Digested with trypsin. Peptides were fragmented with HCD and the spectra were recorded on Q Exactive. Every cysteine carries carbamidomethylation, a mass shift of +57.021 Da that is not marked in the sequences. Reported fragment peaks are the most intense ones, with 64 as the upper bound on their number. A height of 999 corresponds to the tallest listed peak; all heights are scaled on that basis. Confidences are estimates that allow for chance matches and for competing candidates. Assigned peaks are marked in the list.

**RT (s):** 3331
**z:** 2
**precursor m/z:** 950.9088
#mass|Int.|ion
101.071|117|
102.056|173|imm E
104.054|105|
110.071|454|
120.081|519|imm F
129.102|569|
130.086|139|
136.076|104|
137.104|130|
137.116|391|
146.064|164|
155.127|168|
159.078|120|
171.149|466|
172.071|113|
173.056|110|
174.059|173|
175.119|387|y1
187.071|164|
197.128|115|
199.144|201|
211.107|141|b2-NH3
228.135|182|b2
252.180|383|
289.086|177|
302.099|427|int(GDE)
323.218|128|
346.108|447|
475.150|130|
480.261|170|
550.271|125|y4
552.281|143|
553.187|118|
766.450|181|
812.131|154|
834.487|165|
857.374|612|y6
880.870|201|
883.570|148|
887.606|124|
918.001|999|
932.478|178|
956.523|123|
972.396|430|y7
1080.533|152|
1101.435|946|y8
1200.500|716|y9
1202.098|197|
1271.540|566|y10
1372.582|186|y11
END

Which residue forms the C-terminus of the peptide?
The residue is arginine (R).

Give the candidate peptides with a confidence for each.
{"LNGDETAVEDFCNNFR": 0.99}

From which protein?
Jerky protein homolog-like (JRKL, Q9Y4A0), residues 145 to 160.

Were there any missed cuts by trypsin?
Missed sites: 0.

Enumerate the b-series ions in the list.
b2.